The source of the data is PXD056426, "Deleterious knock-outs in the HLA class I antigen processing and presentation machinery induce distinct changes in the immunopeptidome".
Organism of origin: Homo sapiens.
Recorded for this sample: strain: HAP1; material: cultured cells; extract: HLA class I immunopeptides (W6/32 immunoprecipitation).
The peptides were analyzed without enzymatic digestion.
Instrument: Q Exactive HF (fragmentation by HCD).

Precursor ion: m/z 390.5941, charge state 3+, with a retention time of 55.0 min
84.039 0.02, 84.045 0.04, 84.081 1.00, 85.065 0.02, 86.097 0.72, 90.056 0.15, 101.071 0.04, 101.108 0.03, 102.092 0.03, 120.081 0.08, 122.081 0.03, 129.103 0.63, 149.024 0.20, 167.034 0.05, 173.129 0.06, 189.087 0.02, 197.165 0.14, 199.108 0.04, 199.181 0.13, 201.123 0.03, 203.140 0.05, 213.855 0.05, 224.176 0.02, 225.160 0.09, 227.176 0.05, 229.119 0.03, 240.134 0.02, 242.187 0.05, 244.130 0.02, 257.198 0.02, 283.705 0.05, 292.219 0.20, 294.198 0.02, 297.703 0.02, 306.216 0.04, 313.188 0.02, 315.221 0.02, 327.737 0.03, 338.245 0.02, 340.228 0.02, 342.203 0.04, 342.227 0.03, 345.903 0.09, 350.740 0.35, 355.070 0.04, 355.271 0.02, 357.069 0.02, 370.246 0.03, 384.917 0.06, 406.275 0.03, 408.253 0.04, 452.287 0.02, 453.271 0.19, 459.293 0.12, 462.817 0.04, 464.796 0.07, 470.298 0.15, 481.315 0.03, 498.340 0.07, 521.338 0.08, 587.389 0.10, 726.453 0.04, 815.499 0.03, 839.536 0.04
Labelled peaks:
90.06: y1
203.14: y2
459.29: y4
587.39: y5
294.20: y5++
350.74: y6++
815.50: y7
408.25: y7++
464.80: y8++
521.34: y9++
242.19: b2
355.27: b3
470.30: b4
313.19: y3-H2O
342.23: y6-NH3++
224.18: b2-H2O
225.16: b2-NH3
338.25: b3-NH3
452.29: b4-H2O
453.27: b4-NH3
101.11: a1
384.92: p-NH3+++
199.18: internal LL-CO
201.12: internal LD-CO
227.18: internal LL
229.12: internal LD
257.20: internal KK
342.20: internal LLD
370.25: internal KQL
498.34: internal LKKQ
84.05: imm(Q-NH3)
84.08: imm(K-NH3)
86.10: imm(L/I)
101.07: imm(Q)
Sequence: KLLDLKKQLA
Reliability: near certain, 99%
PTMs: none | Molecular formula: C54H100N14O14 | Mass error: +5.2 ppm | Cleavages seen: 8 of 9 | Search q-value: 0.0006 | Taxon: Homo sapiens